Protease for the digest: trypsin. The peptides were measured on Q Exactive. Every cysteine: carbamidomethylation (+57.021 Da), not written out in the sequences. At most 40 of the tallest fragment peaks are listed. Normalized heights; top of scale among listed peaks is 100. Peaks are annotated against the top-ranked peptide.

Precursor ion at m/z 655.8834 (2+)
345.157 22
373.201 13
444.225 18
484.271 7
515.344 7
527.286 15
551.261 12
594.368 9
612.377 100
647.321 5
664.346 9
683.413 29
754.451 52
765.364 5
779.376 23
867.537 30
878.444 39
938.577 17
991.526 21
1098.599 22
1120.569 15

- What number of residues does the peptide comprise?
  13 residues in total.

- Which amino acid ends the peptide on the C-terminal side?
  Lysine, i.e. K.

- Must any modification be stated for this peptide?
  No.

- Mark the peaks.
  b4 444.225
y6-H2O 594.368
y6 612.377
y7 683.413
y8 754.451
y9 867.537
y10 938.577
y11 1098.599

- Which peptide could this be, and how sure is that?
  VICAIAAPPALSK
Conf.: high

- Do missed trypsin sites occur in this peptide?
  No, none.

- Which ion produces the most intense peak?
  The ion y6 accounts for m/z 612.377: the last 6 residues (PPALSK), charge 1+.

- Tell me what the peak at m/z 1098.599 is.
  Ion y11 is the peak at m/z 1098.599: the last 11 residues (CAIAAPPALSK), charge 1+.